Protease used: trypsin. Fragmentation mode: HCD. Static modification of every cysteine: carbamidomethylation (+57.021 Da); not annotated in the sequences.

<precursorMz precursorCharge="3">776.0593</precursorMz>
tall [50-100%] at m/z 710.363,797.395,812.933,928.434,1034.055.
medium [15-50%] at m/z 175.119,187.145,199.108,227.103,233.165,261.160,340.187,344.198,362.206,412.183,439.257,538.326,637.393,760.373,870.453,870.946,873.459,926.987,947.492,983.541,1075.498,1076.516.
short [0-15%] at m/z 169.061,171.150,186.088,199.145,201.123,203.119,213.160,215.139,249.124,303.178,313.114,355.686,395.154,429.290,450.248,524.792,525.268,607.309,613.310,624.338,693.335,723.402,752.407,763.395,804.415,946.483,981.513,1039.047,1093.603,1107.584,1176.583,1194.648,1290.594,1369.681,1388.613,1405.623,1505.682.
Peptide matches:
1) ANPEIVVVVDNTFMSPYFQR - 99%
Monoisotopic mass: 2325.1464 Da; Share of listed intensity explained: 42%; Bonds covered: 15 of 19; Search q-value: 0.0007; Residues whose order the peaks leave open: A1-N2, P3-E4, N11-T12
Fragment assignments: y1 (175.119) | y2 (303.178) | y3 (450.248) | y4 (613.310) | y5 (710.363) | y5^2 (355.686) | y6 (797.395) | y7 (928.434) | y8 (1075.498) | y10 (1290.594) | y11 (1405.623) | b2 (186.088) | b4 (412.183) | b5 (525.268) | b6 (624.338) | b7 (723.402) | y5-NH3 (693.335) | b2-NH3 (169.061) | b4-NH3 (395.154) | b6-NH3 (607.309) | int(PEI) (340.187) | int(PEIV) (439.257) | int(PEIVV) (538.326) | int(PEIVVV) (637.393)